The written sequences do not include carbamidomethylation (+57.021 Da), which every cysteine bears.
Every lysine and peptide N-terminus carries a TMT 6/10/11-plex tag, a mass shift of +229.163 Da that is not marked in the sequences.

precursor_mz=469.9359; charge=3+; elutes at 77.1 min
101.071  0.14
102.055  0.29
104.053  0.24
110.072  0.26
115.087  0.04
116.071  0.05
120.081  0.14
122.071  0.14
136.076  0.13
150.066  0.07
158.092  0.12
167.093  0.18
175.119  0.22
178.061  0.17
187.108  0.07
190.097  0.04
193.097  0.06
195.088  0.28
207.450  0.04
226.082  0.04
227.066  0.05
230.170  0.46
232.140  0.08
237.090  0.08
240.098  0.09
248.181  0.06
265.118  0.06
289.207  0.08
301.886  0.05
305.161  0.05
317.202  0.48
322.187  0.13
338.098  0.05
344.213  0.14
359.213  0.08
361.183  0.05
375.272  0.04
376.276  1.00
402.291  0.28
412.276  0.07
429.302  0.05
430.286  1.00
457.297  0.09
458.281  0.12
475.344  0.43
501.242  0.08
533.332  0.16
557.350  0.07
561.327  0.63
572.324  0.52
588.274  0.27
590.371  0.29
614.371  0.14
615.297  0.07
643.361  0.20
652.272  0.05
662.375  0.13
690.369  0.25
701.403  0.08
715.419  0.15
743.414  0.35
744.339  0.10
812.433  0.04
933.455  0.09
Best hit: SLMEQDVK
How sure: 99%
Next best: nothing close
Modifications: only the fixed ones
Molecular formula: C55[13C]8H108N12[15N]2O19S
Explained intensity: 53%
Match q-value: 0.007
From protein: Fermitin family homolog 2 (Fermt2, Q8CIB5)
Protein's organism: Mus musculus
Measured neutral mass: 1406.786 Da
Residues whose order the peaks leave open: none
Peak assignments: y1 = 376.276, b2 = 430.286, b3 = 561.327, b1 = 317.202, cleaved tag = 230.170, y2 = 475.344, y3 = 590.371, immonium E = 102.055, a2 = 402.291, b4 = 690.369, immonium M = 104.053, a3 = 533.332, immonium Q = 101.071, a4 = 662.375, b6 = 933.455, y4-NH3 = 701.403, a1 = 289.207, b2-H2O = 412.276
Likely interfering peptide: NIDALSGM(ox)EGR (3+), giving y1 = 175.119, y2 = 232.140, y3 = 361.183, b2 = 457.297, b3 = 572.324, b4 = 643.361, y6 = 652.272

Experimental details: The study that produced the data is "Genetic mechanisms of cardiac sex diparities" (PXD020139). Organism of origin: Mus musculus. Experimental condition: material: heart; mixed conditions: sexes and strains or genotypes in one TMT set; fraction: 3. Proteins were proteolysed with trypsin. Tandem mass spectra were obtained on Q Exactive HF by means of HCD fragmentation.